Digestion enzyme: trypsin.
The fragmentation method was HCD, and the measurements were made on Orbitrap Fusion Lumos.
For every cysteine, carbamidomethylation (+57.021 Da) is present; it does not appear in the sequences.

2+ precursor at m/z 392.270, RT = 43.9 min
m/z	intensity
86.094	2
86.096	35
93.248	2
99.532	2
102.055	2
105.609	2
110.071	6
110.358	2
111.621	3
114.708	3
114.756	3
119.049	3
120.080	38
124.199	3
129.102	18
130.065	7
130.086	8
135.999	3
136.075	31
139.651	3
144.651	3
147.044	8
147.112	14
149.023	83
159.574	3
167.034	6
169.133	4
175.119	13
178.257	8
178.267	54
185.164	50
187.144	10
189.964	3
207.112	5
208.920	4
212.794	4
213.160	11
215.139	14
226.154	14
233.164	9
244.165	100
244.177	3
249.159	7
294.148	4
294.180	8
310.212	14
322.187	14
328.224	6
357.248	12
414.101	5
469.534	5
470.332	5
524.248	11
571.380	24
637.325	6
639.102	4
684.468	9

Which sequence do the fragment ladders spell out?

The precursor m/z of 392.270 at charge 2+ translates to a neutral mass of 782.525 Da.

y ladder, read from the C-terminal end, beginning with water plus a proton (19.018):
y1 147.112: +128.094 = K
y2 244.165: +97.053 = P
y3 357.248: +113.083 = L/I
y4 470.332: +113.084 = L/I
y5 571.380: +101.048 = T
y6 684.468: +113.088 = L/I
From the end of the y ladder to the whole peptide (MH+): 99.06 = V

For the matched peptide, VLTIIPK, the calculated mass is 782.527 Da. Telling L from I takes more than these masses.

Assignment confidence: 0.95
Peak identities:
m/z 244.165: y2
m/z 185.164: a2
m/z 86.096: imm. L/I
m/z 571.380: y5
m/z 129.102: y1-H2O
m/z 147.112: y1
m/z 310.212: internal-LTI-H2O
m/z 226.154: y2-H2O
m/z 357.248: y3
m/z 213.160: b2
m/z 684.468: y6
m/z 130.086: y1-NH3
m/z 328.224: internal-LTI
m/z 470.332: y4